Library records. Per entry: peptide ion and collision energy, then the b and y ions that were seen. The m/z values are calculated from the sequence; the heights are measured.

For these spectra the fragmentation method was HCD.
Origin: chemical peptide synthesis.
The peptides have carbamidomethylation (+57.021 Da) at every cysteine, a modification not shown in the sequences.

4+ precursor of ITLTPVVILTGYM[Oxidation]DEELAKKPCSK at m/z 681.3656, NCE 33
• 147.113 — 20 [y1]
• 215.139 — 63 [b2]
• 429.271 — 25 [b4]
• 491.228 — 62 [y4]
• 538.922 — 13 [y13^3]
• 619.323 — 25 [y5]
• 625.392 — 14 [b6]
• 652.829 — 9 [y11^2]
• 724.460 — 41 [b7]
• 726.347 — 27 [y12^2]
• 747.418 — 21 [y6]
• 807.879 — 17 [y13^2]
• 818.455 — 22 [y7]
• 836.389 — 92 [y14^2]
• 837.544 — 14 [b8]
• 886.913 — 100 [y15^2]
• 931.539 — 11 [y8]
• 943.455 — 52 [y16^2]
• 999.997 — 17 [y17^2]
• 1049.532 — 23 [y18^2]
• 1060.582 — 11 [y9]

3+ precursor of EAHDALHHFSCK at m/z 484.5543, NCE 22
• 147.113 — 6 [y1]
• 201.087 — 8 [b2]
• 338.146 — 13 [b3]
• 339.655 — 100 [y5^2]
• 387.680 — 11 [b7^2]
• 394.175 — 9 [y3]
• 408.185 — 16 [y6^2]
• 453.173 — 6 [b4]
• 456.210 — 19 [b8^2]
• 464.727 — 5 [y7^2]
• 500.245 — 25 [y8^2]
• 524.210 — 2 [b5]
• 529.744 — 3 [b9^2]
• 541.244 — 41 [y4]
• 557.759 — 54 [y9^2]
• 573.260 — 1 [b10^2]
• 626.288 — 62 [y10^2]
• 637.294 — 9 [b6]
• 653.275 — 12 [b11^2]
• 661.807 — 4 [y11^2]
• 678.303 — 22 [y5]
• 774.353 — 21 [b7]

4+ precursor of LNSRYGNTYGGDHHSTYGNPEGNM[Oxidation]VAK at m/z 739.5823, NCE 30
• 147.113 — 4 [y1]
• 218.150 — 4 [y2]
• 228.134 — 2 [b2]
• 317.218 — 2 [y3]
• 431.210 — 100 [y8^2]
• 453.725 — 4 [b8^2]
• 578.297 — 3 [y5]
• 635.318 — 45 [y6]
• 683.962 — 13 [y19^3]
• 698.972 — 21 [b19^3]
• 718.321 — 3 [b13^2]
• 731.323 — 18 [b20^3]
• 764.361 — 21 [y7]
• 786.851 — 12 [b14^2]
• 805.395 — 9 [b7]
• 829.373 — 3 [y15^2]
• 830.367 — 14 [b15^2]
• 861.413 — 56 [y8]
• 880.890 — 15 [b16^2]
• 906.443 — 19 [b8]
• 943.908 — 6 [y18^2]
• 990.933 — 18 [b18^2]
• 1025.440 — 14 [y19^2]
• 1032.478 — 4 [y10]
• 1047.954 — 53 [b19^2]
• 1298.576 — 9 [b12]

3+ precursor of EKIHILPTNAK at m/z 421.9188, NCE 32
• 147.113 — 11 [y1]
• 218.150 — 8 [y2]
• 254.648 — 1 [b4^2]
• 258.145 — 2 [b2]
• 265.650 — 20 [y5^2]
• 311.190 — 1 [b5^2]
• 332.193 — 18 [y3]
• 367.732 — 1 [b6^2]
• 371.229 — 3 [b3]
• 433.241 — 21 [y4]
• 447.264 — 7 [y8^2]
• 466.782 — 1 [b8^2]
• 503.806 — 2 [y9^2]
• 508.288 — 27 [b4]
• 530.293 — 100 [y5]
• 567.853 — 1 [y10^2]
• 621.372 — 8 [b5]
• 643.377 — 15 [y6]
• 734.456 — 1 [b6]
• 756.461 — 4 [y7]
• 893.520 — 1 [y8]
• 932.556 — 1 [b8]
• 1046.599 — 1 [b9]

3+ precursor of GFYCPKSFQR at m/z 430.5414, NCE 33
• 175.119 — 11 [y1]
• 205.097 — 6 [b2]
• 303.178 — 3 [y2]
• 333.190 — 6 [y5^2]
• 381.716 — 31 [y6^2]
• 450.246 — 6 [y3]
• 461.732 — 28 [y7^2]
• 537.278 — 33 [y4]
• 543.263 — 17 [y8^2]
• 616.798 — 1 [y9^2]
• 665.373 — 14 [y5]
• 762.426 — 100 [y6]
• 922.456 — 2 [y7]

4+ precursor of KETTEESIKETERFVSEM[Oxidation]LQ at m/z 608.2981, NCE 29
• 147.076 — 100 [y1]
• 258.145 — 3 [b2]
• 260.160 — 12 [y2]
• 588.293 — 12 [b10^2]
• 603.307 — 12 [b15^3]
• 632.318 — 4 [b16^3]
• 675.332 — 31 [b17^3]
• 703.338 — 9 [b12^2]
• 724.344 — 30 [b18^3]
• 725.016 — 27 [y18^3]
• 904.457 — 4 [b15^2]
• 918.441 — 4 [b8]
• 1012.495 — 10 [b17^2]
• 1086.012 — 9 [b18^2]
• 1087.020 — 5 [y18^2]

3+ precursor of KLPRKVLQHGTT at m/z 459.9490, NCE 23
• 120.066 — 10 [y1]
• 221.113 — 5 [y2]
• 242.186 — 6 [b2]
• 361.755 — 2 [b6^2]
• 415.194 — 3 [y4]
• 482.327 — 2 [b8^2]
• 543.252 — 1 [y5]
• 550.856 — 22 [b9^2]
• 568.830 — 100 [y10^2]
• 579.367 — 15 [b10^2]
• 625.372 — 36 [y11^2]
• 629.891 — 19 [b11^2]
• 656.336 — 2 [y6]

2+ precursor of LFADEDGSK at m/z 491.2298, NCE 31
• 147.113 — 9 [y1]
• 234.145 — 3 [y2]
• 261.160 — 21 [b2]
• 291.166 — 13 [y3]
• 406.193 — 6 [y4]
• 434.688 — 5 [y8^2]
• 535.236 — 10 [y5]
• 650.263 — 16 [y6]
• 721.300 — 100 [y7]
• 748.315 — 8 [b7]
• 868.368 — 37 [y8]

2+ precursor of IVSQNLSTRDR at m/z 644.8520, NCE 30
• 175.119 — 100 [y1]
• 213.160 — 29 [b2]
• 538.776 — 44 [y9^2]
• 588.310 — 22 [y10^2]
• 634.327 — 5 [y5]
• 1076.544 — 10 [y9]
• 1114.585 — 89 [b10]

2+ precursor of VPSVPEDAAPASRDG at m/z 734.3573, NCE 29
• 197.128 — 10 [b2]
• 284.160 — 36 [b3]
• 347.167 — 1 [y3]
• 383.229 — 21 [b4]
• 434.199 — 1 [y4]
• 480.282 — 1 [b5]
• 505.237 — 1 [y5]
• 543.247 — 26 [y11^2]
• 592.781 — 4 [y12^2]
• 602.289 — 18 [y6]
• 609.324 — 1 [b6]
• 636.297 — 1 [y13^2]
• 639.328 — 1 [b13^2]
• 673.326 — 6 [y7]
• 684.823 — 19 [y14^2]
• 696.841 — 1 [b14^2]
• 724.351 — 1 [b7]
• 744.363 — 12 [y8]
• 795.388 — 1 [b8]
• 859.390 — 7 [y9]
• 866.425 — 1 [b9]
• 988.433 — 4 [y10]
• 1085.486 — 100 [y11]
• 1184.554 — 3 [y12]
• 1271.586 — 9 [y13]
• 1368.639 — 2 [y14]

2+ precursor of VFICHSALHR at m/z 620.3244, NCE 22
• 175.119 — 31 [y1]
• 247.144 — 41 [b2]
• 312.178 — 22 [y2]
• 440.714 — 51 [y7^2]
• 496.299 — 12 [y4]
• 497.256 — 100 [y8^2]
• 570.790 — 46 [y9^2]
• 583.331 — 18 [y5]
• 657.318 — 12 [b5]
• 720.390 — 43 [y6]
• 880.421 — 40 [y7]
• 928.471 — 13 [b8]
• 993.505 — 24 [y8]
• 1065.530 — 13 [b9]

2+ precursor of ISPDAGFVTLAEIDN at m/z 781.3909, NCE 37
• 133.061 — 90 [y1]
• 201.123 — 37 [b2]
• 248.088 — 100 [y2]
• 361.172 — 18 [y3]
• 413.203 — 5 [b4]
• 484.240 — 5 [b5]
• 688.330 — 28 [b7]
• 775.383 — 8 [y7]
• 787.398 — 6 [b8]
• 888.446 — 13 [b9]
• 1001.530 — 9 [b10]